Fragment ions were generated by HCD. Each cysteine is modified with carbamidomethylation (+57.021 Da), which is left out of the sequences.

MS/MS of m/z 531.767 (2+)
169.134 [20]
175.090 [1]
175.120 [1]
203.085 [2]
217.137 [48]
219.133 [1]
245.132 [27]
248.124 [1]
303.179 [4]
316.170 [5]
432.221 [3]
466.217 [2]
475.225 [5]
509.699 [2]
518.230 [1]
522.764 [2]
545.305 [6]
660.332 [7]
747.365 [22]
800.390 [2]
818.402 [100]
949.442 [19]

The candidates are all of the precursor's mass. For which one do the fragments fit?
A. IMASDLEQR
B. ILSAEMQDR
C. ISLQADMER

Which one? A, IMASDLEQR. Matches among the b and y ions: 12 for A, 3 for B and 3 for C.

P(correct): 99%
Assigned peaks: [(175.090, "internal MA-CO"), (175.120, "y1"), (203.085, "internal MA"), (217.137, "a2"), (245.132, "b2"), (303.179, "y2"), (316.170, "b3"), (432.221, "y3"), (466.217, "y8-H2O++"), (475.225, "y8++"), (518.230, "b5"), (522.764, "parent-H2O++"), (545.305, "y4"), (660.332, "y5"), (747.365, "y6"), (800.390, "y7-H2O"), (818.402, "y7"), (949.442, "y8")]